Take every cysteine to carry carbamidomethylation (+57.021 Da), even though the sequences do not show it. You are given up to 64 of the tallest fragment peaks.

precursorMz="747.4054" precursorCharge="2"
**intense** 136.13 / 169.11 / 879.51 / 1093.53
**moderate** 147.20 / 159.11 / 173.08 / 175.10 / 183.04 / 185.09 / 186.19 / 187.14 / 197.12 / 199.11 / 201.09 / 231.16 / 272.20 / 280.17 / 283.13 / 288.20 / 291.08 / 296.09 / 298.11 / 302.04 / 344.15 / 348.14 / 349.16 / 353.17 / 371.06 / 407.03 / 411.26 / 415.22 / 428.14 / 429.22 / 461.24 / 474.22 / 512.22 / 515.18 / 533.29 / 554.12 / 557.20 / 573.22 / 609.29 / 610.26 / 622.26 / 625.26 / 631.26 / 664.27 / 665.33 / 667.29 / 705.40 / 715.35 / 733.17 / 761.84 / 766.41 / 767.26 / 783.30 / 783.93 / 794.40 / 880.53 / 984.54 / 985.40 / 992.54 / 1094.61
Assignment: GM(ox)PVTIITGFLGSGK
Confidence: firm, 99%
Theoretical neutral mass: 1492.7960 Da
Error: +0.2 ppm
Source protein: Cobalamin synthesis protein, P47K (Tery_4617, Q10VY4)
Residues: 13-27
Organism: Trichodesmium erythraeum
Observed mass: 1492.796 Da
Ion assignments:
1093.53: y11
879.51: y9
766.41: y8
461.24: y5
348.14: y4
1094.61: y11 13C
665.33: y7
147.20: y1
880.53: y9 13C
291.08: y3
302.04: b3
474.22: a5
992.54: y10

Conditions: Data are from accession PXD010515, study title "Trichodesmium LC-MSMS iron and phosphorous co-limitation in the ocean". The sample was prepared from Trichodesmium erythraeum IMS101. Experimental condition: strain: IMS101. Digest: trypsin. Acquisition was done on Orbitrap Fusion. Fragment m/z values are accurate only to about 0.5.